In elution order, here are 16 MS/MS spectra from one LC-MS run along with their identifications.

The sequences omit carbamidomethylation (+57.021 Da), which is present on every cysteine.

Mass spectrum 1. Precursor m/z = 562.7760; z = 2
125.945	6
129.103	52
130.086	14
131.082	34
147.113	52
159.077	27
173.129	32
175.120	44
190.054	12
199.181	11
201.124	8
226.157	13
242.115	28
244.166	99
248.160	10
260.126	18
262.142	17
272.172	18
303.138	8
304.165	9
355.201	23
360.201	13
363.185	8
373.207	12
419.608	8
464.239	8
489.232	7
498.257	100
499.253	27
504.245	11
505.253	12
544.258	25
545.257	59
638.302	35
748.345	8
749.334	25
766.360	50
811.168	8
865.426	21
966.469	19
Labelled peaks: 129.103 (y1-H2O), 130.086 (y1-NH3), 131.082 (a2), 147.113 (y1), 159.077 (b2), 242.115 (b3-H2O), 260.126 (b3), 262.142 (y2), 363.185 (y3), 464.239 (y4), 638.302 (y6), 748.345 (y7-H2O), 749.334 (y7-NH3), 766.360 (y7), 865.426 (y8), 966.469 (y9)
Candidate: SATVQSSTTDK
Estimated confidence: almost certain
Mods: none; Calculated monoisotopic mass: 1123.5357 Da

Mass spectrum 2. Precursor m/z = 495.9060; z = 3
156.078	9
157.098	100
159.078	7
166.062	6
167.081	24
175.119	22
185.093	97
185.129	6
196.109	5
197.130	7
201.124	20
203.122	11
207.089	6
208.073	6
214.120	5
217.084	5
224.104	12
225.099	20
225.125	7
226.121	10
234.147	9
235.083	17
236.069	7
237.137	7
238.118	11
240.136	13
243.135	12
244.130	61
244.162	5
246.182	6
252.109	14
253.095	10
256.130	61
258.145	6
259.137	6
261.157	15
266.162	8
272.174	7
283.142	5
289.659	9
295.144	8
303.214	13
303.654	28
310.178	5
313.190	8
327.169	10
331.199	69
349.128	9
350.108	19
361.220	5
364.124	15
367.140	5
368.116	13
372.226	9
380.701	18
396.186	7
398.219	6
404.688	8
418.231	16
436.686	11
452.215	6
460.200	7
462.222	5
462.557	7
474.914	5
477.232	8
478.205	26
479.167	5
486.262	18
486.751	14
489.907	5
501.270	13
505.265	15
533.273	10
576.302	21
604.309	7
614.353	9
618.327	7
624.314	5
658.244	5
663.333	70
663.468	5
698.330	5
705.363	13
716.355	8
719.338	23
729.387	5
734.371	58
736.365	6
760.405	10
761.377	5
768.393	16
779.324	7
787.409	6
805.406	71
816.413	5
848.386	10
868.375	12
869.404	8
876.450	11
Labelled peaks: 226.121 (y2-H2O), 244.130 (y2), 266.162 (b2), 372.226 (y3), 436.686 (b7^2), 489.907 (parent-H2O^3), 501.270 (y4), 614.353 (y5), 729.387 (y6), 816.413 (y7)
Candidate: HKEQM(ox)SDIEKPQ
Estimated confidence: highly likely
Mods: oxidation on M5; Calculated monoisotopic mass: 1484.6929 Da

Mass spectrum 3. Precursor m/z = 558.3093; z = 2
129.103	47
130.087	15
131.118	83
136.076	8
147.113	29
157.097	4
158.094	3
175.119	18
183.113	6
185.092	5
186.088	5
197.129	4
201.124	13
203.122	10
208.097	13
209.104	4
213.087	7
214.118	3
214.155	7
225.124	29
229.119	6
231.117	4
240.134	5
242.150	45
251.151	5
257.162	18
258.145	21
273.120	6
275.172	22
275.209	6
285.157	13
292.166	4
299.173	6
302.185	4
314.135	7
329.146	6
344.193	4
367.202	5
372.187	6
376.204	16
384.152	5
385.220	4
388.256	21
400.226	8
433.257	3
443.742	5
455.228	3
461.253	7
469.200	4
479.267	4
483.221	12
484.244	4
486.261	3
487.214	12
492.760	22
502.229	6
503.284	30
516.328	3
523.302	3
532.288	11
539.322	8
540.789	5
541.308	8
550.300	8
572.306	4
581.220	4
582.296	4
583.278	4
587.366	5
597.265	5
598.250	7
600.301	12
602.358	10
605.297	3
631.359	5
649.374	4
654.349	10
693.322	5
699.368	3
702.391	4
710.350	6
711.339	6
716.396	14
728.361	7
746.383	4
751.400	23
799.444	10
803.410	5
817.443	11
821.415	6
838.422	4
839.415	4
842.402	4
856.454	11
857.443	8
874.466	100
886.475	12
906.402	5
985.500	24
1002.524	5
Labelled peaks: 129.103 (y1-H2O), 130.087 (y1-NH3), 147.113 (y1), 158.094 (internal QG-CO), 186.088 (internal QG), 214.118 (internal NV), 214.155 (a2), 225.124 (b2-NH3), 242.150 (b2), 257.162 (y2-H2O), 258.145 (y2-NH3), 273.120 (internal GTN), 275.172 (y2), 299.173 (b3), 329.146 (internal NVD), 372.187 (internal GTNV), 388.256 (y3), 486.261 (y4-NH3), 492.760 (y9-H2O^2), 503.284 (y4), 602.358 (y5), 699.368 (y6-NH3), 710.350 (b7-H2O), 711.339 (b7-NH3), 716.396 (y6), 728.361 (b7), 817.443 (y7), 856.454 (y8-H2O), 857.443 (y8-NH3), 874.466 (y8), 985.500 (y9-NH3), 1002.524 (y9)
Candidate: LQGTNVDIQK
Estimated confidence: almost certain
Mods: none; Calculated monoisotopic mass: 1114.5982 Da
Likely interfering peptide: EVLHAVDGTPDTYKK (3+, m/z 558.29): 229.119 (b2), 275.209 (y2), 539.322 (y4), 550.300 (b5), 654.349 (y5), 751.400 (y6), 821.415 (b8)

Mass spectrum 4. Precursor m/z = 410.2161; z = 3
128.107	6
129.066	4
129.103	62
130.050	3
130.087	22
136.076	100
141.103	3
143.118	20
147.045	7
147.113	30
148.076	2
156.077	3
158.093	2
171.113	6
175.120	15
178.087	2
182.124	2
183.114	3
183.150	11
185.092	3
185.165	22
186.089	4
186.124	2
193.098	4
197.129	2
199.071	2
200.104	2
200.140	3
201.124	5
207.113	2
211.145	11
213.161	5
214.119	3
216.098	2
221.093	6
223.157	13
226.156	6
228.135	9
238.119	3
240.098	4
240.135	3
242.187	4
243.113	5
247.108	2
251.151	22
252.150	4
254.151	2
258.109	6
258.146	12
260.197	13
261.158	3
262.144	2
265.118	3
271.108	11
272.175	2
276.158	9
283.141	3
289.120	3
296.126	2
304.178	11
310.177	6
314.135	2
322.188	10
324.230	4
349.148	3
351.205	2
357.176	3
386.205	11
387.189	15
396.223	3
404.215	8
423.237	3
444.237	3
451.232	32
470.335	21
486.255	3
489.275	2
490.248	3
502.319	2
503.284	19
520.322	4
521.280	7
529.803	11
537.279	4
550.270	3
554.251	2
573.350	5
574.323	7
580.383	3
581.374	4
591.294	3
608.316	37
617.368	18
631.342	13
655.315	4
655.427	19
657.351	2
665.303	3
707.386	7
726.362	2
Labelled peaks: 129.103 (y1-H2O), 130.087 (y1-NH3), 147.113 (y1), 223.157 (a2), 228.135 (internal GAV), 251.151 (b2), 258.146 (y2-H2O), 276.158 (y2), 304.178 (b3-H2O), 322.188 (b3), 357.176 (internal VQE), 386.205 (y3-H2O), 387.189 (y3-NH3), 404.215 (y3), 423.237 (a4), 451.232 (b4), 486.255 (y4-NH3), 503.284 (y4), 574.323 (y5), 631.342 (y6), 655.315 (b6), 726.362 (b7)
Candidate: HLAEFGAVQEK
Estimated confidence: almost certain
Mods: none; Calculated monoisotopic mass: 1227.6248 Da

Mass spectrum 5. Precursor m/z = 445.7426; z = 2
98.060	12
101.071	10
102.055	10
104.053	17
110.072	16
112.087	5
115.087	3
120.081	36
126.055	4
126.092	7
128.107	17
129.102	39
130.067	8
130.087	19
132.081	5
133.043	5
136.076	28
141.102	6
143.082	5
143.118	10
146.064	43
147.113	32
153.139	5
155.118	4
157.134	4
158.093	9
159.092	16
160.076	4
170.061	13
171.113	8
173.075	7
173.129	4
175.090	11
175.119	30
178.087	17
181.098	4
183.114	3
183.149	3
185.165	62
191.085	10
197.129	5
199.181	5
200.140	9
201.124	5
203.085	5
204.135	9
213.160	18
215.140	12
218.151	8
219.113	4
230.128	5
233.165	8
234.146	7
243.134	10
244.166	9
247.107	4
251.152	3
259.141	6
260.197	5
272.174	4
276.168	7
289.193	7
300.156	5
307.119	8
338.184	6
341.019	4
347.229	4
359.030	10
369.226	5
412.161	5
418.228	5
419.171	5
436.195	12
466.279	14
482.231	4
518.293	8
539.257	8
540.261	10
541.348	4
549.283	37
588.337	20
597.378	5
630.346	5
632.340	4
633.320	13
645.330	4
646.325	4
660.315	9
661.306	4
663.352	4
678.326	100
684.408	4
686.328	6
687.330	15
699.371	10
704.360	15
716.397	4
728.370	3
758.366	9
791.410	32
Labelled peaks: 102.055 (imm E), 112.087 (imm R-NH3), 133.043 (imm C(cam)), 158.093 (y1-NH3), 175.119 (y1), 185.165 (a2), 213.160 (b2), 259.141 (y2-NH3), 276.168 (y2), 419.171 (y3-NH3), 436.195 (y3), 549.283 (y4), 660.315 (y5-H2O), 661.306 (y5-NH3), 678.326 (y5), 791.410 (y6)
Candidate: VLELCTR
Estimated confidence: almost certain
Mods: only the fixed ones; Calculated monoisotopic mass: 889.4691 Da

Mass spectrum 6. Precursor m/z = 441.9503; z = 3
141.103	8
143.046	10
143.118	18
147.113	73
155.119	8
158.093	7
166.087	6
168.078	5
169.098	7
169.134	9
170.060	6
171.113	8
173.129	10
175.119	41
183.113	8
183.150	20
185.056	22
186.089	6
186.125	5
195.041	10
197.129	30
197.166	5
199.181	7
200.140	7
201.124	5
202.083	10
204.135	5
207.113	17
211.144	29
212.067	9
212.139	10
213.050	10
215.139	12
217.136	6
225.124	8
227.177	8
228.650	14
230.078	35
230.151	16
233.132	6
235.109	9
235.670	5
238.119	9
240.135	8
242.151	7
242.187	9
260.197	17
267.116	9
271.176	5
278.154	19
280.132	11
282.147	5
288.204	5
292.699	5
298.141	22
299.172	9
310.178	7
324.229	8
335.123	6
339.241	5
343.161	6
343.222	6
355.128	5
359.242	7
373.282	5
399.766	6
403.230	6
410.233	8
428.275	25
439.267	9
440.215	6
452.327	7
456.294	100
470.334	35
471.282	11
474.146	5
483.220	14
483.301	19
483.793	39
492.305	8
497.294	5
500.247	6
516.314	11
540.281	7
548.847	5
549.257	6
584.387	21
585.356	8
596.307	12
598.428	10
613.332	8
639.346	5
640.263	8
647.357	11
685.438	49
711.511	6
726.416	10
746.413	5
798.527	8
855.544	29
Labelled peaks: 147.113 (y1), 235.670 (y4^2), 240.135 (b2-NH3), 242.187 (y2-H2O), 260.197 (y2), 373.282 (y3), 452.327 (y4-H2O), 470.334 (y4), 483.220 (b4-NH3), 500.247 (b4), 596.307 (b5-NH3), 598.428 (y5), 613.332 (b5), 711.511 (y6), 726.416 (b6)
Candidate: KQENILKPLIK
Estimated confidence: almost certain
Mods: none; Calculated monoisotopic mass: 1322.8286 Da

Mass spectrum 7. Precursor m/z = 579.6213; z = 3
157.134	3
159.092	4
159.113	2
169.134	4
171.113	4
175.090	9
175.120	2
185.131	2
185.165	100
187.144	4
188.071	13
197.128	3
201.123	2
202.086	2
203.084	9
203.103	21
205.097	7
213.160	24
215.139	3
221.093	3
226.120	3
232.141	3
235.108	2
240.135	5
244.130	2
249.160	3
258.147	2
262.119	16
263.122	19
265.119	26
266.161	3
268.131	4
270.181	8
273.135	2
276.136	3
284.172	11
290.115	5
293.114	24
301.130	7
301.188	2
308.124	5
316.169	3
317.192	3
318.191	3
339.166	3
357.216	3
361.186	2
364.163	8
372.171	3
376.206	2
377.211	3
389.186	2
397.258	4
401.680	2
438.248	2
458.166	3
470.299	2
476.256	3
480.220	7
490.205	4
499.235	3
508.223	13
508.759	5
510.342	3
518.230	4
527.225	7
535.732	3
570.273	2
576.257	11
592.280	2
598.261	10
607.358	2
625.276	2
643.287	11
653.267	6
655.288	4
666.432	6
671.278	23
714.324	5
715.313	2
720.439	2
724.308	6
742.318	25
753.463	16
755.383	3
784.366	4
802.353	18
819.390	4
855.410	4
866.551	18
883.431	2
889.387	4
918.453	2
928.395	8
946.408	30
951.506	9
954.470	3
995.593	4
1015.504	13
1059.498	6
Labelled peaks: 175.090 (a2), 203.084 (b2), 301.188 (y3), 316.169 (b3), 401.680 (y7-NH3^2), 438.248 (y4), 755.383 (y7-CH4SO), 802.353 (y7-NH3), 819.390 (y7), 918.453 (y8), 951.506 (y9-CH4SO), 1015.504 (y9)
Candidate: MAIYGSVPVM(ox)YAHGPK
Estimated confidence: highly likely
Mods: oxidation on M10; Calculated monoisotopic mass: 1735.8426 Da
Likely interfering peptide: YELSGVLLHK (2+, m/z 579.83): 284.172 (y2), 293.114 (b2), 397.258 (y3), 510.342 (y4), 666.432 (y6), 753.463 (y7), 866.551 (y8), 995.593 (y9)

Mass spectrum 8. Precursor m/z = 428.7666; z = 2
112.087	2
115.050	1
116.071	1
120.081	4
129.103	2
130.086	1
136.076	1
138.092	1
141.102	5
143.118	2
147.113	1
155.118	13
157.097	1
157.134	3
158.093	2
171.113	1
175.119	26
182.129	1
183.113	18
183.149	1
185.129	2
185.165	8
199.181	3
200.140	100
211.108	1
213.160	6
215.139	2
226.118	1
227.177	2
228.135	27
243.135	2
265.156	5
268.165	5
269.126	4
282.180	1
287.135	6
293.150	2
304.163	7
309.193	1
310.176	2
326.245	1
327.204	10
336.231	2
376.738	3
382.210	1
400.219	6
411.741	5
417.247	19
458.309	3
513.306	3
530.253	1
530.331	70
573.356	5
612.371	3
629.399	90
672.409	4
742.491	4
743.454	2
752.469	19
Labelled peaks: 112.087 (imm R-NH3), 158.093 (y1-NH3), 175.119 (y1), 185.165 (internal LV-CO), 199.181 (internal LL-CO), 200.140 (a2), 211.108 (b2-NH3), 213.160 (internal LV), 215.139 (internal LE-CO), 227.177 (internal LL), 228.135 (b2), 243.135 (internal LE), 287.135 (y2-NH3), 304.163 (y2), 309.193 (b3-H2O), 310.176 (b3-NH3), 326.245 (internal LVL), 327.204 (b3), 400.219 (y3-NH3), 417.247 (y3), 513.306 (y4-NH3), 530.331 (y4), 612.371 (y5-NH3), 629.399 (y5), 742.491 (y6)
Candidate: NLVLLER
Estimated confidence: almost certain
Mods: none; Calculated monoisotopic mass: 855.5178 Da

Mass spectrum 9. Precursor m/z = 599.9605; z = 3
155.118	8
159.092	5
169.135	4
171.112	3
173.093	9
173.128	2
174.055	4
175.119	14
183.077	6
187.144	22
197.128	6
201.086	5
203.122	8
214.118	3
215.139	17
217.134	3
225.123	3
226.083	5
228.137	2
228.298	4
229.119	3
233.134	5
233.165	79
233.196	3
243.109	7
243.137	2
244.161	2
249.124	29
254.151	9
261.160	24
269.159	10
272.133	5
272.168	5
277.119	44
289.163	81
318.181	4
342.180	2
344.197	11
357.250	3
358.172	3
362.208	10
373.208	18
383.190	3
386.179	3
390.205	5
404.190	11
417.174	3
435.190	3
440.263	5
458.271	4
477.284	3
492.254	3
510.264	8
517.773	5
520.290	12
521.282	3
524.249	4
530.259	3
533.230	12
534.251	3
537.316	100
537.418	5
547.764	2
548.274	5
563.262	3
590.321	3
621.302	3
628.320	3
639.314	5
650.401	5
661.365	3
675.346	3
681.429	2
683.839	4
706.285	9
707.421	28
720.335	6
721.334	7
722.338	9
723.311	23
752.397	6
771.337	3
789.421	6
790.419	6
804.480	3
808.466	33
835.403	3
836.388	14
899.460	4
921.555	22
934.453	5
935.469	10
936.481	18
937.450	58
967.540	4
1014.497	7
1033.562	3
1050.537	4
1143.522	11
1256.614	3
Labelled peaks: 173.093 (a2), 183.077 (b2-H2O), 201.086 (b2), 373.208 (y3), 492.254 (y4-H2O), 510.264 (y4), 524.249 (b5-H2O), 563.262 (y9-H2O^2), 621.302 (y5-H2O), 639.314 (y5), 683.839 (y11-H2O^2), 752.397 (y6), 899.460 (y7), 1014.497 (y8), 1143.522 (y9), 1256.614 (y10)
Candidate: EAVNQIEDFIEHPEK
Estimated confidence: highly likely
Mods: none; Calculated monoisotopic mass: 1796.8581 Da

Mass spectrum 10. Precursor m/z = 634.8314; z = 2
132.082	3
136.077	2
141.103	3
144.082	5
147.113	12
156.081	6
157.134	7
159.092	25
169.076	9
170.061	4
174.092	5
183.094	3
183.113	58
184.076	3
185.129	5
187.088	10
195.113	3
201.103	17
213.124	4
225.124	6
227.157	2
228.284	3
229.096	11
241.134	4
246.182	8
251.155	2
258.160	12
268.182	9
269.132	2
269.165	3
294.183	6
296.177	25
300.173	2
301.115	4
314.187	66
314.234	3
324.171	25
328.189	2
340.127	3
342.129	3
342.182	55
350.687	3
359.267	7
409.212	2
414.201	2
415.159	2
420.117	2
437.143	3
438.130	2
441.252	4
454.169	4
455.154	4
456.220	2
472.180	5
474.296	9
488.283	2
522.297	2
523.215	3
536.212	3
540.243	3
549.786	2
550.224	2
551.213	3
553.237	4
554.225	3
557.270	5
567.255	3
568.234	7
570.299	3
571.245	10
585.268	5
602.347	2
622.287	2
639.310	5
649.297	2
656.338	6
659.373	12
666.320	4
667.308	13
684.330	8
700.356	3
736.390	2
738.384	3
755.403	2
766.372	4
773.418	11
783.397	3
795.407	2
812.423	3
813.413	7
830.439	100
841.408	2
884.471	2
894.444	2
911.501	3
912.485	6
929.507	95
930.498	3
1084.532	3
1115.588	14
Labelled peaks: 147.113 (y1), 157.134 (a2), 185.129 (b2), 294.183 (y2), 409.212 (y3), 522.297 (y4), 736.390 (y6), 1084.532 (y9)
Candidate: IASNFDVLDFK
Estimated confidence: highly likely
Mods: none; Calculated monoisotopic mass: 1267.6449 Da

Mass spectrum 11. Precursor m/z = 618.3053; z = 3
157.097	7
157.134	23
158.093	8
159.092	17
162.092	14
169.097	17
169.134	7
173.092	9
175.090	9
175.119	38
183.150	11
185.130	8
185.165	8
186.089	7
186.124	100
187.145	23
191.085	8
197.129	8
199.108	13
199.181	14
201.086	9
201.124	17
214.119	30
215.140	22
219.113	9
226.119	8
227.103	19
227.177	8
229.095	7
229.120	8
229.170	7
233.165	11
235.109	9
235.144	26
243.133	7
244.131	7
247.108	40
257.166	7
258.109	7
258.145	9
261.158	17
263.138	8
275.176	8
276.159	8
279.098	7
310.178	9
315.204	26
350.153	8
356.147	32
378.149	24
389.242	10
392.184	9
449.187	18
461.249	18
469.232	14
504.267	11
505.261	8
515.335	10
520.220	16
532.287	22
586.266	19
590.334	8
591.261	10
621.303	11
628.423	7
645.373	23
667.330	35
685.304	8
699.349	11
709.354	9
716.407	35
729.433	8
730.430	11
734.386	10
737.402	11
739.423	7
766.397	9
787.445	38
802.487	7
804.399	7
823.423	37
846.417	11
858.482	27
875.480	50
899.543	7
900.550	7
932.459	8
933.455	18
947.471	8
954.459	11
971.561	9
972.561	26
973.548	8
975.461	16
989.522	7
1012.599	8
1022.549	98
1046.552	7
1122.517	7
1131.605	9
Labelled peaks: 187.145 (a2), 197.129 (b2-H2O), 215.140 (b2), 258.145 (y2-H2O), 276.159 (y2), 389.242 (y3), 504.267 (y4), 667.330 (y5), 766.397 (y6), 823.423 (y7), 954.459 (y8)
Candidate: LTPEELSEMGVYDIEK
Estimated confidence: highly likely
Mods: none; Calculated monoisotopic mass: 1851.8812 Da

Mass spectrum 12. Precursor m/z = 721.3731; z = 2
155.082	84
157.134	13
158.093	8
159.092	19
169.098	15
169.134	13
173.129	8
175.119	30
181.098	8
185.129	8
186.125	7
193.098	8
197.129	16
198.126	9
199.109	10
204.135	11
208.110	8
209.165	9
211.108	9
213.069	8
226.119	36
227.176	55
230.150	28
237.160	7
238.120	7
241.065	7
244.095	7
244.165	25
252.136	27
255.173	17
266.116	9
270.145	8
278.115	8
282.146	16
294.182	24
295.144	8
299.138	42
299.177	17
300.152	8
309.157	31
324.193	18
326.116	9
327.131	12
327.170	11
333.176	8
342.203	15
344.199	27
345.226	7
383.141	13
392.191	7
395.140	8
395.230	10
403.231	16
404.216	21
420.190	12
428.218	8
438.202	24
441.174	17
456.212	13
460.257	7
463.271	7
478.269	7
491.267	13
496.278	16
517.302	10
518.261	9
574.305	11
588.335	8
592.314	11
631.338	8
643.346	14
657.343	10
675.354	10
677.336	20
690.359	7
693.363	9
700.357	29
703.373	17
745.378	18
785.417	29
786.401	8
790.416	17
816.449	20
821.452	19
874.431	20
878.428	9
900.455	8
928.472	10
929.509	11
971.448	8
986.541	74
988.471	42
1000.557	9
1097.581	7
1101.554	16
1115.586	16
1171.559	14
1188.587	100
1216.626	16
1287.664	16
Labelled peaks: 155.082 (b2), 198.126 (a3), 208.110 (b3-H2O), 226.119 (b3), 252.136 (internal PAT-H2O), 270.145 (internal PAT), 294.182 (y2), 309.157 (b4-H2O), 327.170 (b4), 344.199 (internal PVF), 395.230 (y3), 428.218 (a5), 438.202 (b5-H2O), 456.212 (b5), 478.269 (y4-H2O), 491.267 (internal PVFF), 496.278 (y4), 592.314 (internal PVFFT), 643.346 (y5), 693.363 (internal PVFFTT), 790.416 (y6), 986.541 (y8), 1115.586 (y9), 1216.626 (y10), 1287.664 (y11)
Candidate: GPATEPVFFTTKF
Estimated confidence: almost certain
Mods: none; Calculated monoisotopic mass: 1440.7289 Da

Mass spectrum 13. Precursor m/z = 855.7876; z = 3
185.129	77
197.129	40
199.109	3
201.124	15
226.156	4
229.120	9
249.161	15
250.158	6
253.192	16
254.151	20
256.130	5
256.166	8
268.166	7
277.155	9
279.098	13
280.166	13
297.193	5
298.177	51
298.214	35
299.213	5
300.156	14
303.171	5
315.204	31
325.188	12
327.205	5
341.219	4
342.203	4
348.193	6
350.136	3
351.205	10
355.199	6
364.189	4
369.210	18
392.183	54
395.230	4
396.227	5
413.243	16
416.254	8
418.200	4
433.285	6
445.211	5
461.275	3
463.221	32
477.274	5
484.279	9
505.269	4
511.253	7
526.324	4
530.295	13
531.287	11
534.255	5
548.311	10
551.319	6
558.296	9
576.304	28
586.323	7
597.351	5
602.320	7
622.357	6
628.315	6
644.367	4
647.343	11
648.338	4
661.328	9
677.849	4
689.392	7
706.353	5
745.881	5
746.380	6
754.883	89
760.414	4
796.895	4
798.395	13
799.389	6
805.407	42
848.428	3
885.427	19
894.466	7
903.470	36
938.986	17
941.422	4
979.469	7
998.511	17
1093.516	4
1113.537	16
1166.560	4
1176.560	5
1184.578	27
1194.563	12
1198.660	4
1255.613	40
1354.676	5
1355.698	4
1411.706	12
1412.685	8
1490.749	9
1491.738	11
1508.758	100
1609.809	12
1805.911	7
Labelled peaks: 185.129 (b2), 197.129 (internal PV), 199.109 (internal TP), 201.124 (y2-NH3), 229.120 (internal DI), 249.161 (internal LY-CO), 254.151 (internal PGV), 256.130 (internal TPG), 268.166 (internal APV), 277.155 (internal LY), 279.098 (internal YD), 297.193 (y3-H2O), 298.177 (y3-NH3), 298.214 (b3), 300.156 (internal DIA), 315.204 (y3), 325.188 (internal PGVA), 348.193 (internal ALY), 355.199 (internal VTPG), 392.183 (internal LYD), 395.230 (internal PVTP), 396.227 (internal PGVAA), 416.254 (y4), 433.285 (a4), 461.275 (b4), 463.221 (internal ALYD), 505.269 (internal LYDI), 511.253 (internal PGVAAD), 530.295 (y5), 548.311 (a5), 551.319 (internal PVTPGV), 558.296 (b5-H2O), 576.304 (b5), 628.315 (y12^2), 661.328 (y6), 677.849 (y13^2), 689.392 (b6), 706.353 (y14^2), 745.881 (y15-H2O^2), 746.380 (y15-H2O^2 13C), 754.883 (y15^2), 796.895 (y16-NH3^2), 798.395 (y7), 805.407 (y16^2), 885.427 (y8), 894.466 (y18-H2O^2), 903.470 (y18^2), 938.986 (y19^2), 998.511 (y9), 1113.537 (y10), 1166.560 (y11-H2O), 1184.578 (y11), 1255.613 (y12), 1354.676 (y13), 1411.706 (y14), 1490.749 (y15-H2O), 1491.738 (y15-NH3), 1508.758 (y15), 1609.809 (y16), 1805.911 (y18)
Candidate: LALYDIAPVTPGVAADLSHMNTPAK
Estimated confidence: almost certain
Mods: none; Calculated monoisotopic mass: 2564.3309 Da

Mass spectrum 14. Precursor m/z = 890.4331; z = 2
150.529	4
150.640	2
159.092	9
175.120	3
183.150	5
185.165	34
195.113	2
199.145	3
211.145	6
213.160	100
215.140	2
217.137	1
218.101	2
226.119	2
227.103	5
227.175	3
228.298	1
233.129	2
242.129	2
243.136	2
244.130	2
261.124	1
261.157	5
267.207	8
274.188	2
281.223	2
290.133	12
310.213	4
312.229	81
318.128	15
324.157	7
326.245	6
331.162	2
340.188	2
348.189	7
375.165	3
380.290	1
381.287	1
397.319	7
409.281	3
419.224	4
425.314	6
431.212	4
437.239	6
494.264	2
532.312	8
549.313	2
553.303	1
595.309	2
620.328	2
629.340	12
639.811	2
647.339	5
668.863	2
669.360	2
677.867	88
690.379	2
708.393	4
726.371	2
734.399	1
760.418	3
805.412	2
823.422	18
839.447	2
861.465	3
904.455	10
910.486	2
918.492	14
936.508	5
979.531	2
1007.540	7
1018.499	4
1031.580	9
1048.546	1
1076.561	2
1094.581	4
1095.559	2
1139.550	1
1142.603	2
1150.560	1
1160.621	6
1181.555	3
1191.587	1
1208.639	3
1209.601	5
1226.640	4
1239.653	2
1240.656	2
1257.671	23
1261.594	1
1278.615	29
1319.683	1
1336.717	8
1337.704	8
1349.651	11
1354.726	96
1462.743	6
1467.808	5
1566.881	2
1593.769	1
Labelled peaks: 159.092 (imm W), 175.120 (y1), 290.133 (a2), 318.128 (b2), 431.212 (b3), 549.313 (y4), 639.811 (y10^2), 904.455 (y7), 1018.499 (y8), 1181.555 (y9), 1261.594 (y10-NH3), 1278.615 (y10), 1349.651 (y11), 1462.743 (y12), 1593.769 (y13)
Candidate: WMIAPYNPEEFLNR
Estimated confidence: highly likely
Mods: none; Calculated monoisotopic mass: 1778.8450 Da
Likely interfering peptide: LVVLPPEIGTLDLASNK (2+, m/z 890.02): 213.160 (b2), 261.157 (y2), 312.229 (b3), 348.189 (y3), 419.224 (y4), 425.314 (b4), 532.312 (y5), 647.339 (y6), 760.418 (y7), 861.465 (y8), 918.492 (y9), 1031.580 (y10), 1160.621 (y11), 1257.671 (y12), 1354.726 (y13), 1467.808 (y14), 1566.881 (y15)

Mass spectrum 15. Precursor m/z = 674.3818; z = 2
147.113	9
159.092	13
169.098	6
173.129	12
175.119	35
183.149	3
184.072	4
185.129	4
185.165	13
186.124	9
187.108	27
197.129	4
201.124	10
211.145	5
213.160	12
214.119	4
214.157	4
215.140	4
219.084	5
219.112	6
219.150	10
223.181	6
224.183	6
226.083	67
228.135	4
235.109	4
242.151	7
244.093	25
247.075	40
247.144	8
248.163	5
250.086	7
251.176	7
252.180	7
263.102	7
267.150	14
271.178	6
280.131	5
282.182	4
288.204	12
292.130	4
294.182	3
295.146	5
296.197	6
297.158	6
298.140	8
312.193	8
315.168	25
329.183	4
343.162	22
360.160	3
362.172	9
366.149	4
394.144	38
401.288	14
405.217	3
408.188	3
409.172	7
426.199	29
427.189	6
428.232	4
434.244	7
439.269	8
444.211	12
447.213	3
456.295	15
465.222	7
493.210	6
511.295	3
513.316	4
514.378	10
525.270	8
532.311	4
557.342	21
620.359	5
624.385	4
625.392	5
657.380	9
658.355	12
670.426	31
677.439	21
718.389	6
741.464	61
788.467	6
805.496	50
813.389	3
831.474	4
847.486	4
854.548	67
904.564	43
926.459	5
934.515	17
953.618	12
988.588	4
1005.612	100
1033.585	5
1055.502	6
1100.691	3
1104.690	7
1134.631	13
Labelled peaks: 175.119 (y1), 226.083 (b2-H2O), 244.093 (b2), 271.178 (y2-NH3), 288.204 (y2), 315.168 (a3), 329.183 (internal TVQ), 343.162 (b3), 401.288 (y3), 405.217 (internal QYI), 426.199 (b4-H2O), 444.211 (b4), 514.378 (y4), 525.270 (b5-H2O), 677.439 (y5), 788.467 (y6-NH3), 805.496 (y6), 904.564 (y7), 988.588 (y8-NH3), 1005.612 (y8), 1104.690 (y9)
Candidate: (ac)-SNVTVQYILLR
Estimated confidence: highly likely
Mods: acetylation on the N-terminus; Calculated monoisotopic mass: 1346.7558 Da

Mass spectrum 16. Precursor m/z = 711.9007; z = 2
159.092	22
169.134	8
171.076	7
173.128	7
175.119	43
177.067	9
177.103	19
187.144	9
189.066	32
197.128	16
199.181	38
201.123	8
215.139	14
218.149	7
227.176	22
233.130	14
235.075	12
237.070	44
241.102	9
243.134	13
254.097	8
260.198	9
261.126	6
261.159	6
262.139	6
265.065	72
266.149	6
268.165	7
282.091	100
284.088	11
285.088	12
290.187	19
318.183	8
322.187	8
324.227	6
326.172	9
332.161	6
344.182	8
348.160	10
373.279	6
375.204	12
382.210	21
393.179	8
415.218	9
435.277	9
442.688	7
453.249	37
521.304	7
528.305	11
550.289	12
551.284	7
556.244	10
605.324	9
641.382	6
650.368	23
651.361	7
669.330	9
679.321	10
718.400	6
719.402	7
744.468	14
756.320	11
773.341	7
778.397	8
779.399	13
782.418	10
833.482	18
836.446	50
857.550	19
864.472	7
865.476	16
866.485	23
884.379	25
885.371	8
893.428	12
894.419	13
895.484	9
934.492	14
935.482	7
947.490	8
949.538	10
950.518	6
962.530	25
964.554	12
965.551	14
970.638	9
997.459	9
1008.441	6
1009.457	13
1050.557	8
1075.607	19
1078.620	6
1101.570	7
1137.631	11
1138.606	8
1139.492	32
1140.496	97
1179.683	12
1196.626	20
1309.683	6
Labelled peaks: 199.181 (a2), 227.176 (b2), 262.139 (y2), 393.179 (y3), 528.305 (b5), 556.244 (y4), 641.382 (b6), 669.330 (y5), 782.418 (y6), 895.484 (y7), 1196.626 (y10), 1309.683 (y11)
Candidate: ILSDVILLYMDK
Estimated confidence: highly likely
Mods: none; Calculated monoisotopic mass: 1421.7840 Da

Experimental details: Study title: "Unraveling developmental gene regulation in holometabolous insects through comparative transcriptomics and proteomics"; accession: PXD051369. Sample source (organism): Bombyx mori. Conditions of this sample: material: whole animal; time: pupa, day 3 post-pupation; stage: pupa. The protease used was trypsin. The spectra come from Orbitrap Exploris 480, and fragmentation was by HCD.